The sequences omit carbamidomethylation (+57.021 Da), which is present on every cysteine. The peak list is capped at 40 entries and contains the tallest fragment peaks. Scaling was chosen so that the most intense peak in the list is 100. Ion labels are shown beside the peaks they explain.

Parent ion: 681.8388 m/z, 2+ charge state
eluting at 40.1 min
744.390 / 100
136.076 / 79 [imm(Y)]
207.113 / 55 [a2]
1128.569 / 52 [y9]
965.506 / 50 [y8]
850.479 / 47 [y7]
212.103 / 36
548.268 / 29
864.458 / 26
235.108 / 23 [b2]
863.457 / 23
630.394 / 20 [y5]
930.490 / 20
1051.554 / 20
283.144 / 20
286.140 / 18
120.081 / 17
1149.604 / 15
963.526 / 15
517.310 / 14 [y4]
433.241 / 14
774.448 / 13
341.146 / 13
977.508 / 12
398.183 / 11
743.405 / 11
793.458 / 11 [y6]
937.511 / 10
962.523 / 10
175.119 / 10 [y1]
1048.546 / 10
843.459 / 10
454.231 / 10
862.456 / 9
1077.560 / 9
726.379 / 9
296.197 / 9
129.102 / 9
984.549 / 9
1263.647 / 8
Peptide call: AYYDGYLQTLR
ID confidence: firm
Mods: none; Calculated monoisotopic mass: 1361.6616 Da; Mass error: +1.1 ppm; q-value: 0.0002

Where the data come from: Sample: Prevotella intermedia ATCC 25611 = DSM 20706. Conditions of this sample: strain: ATCC 25611. Digestion protease: trypsin. The data come from Orbitrap Fusion Lumos.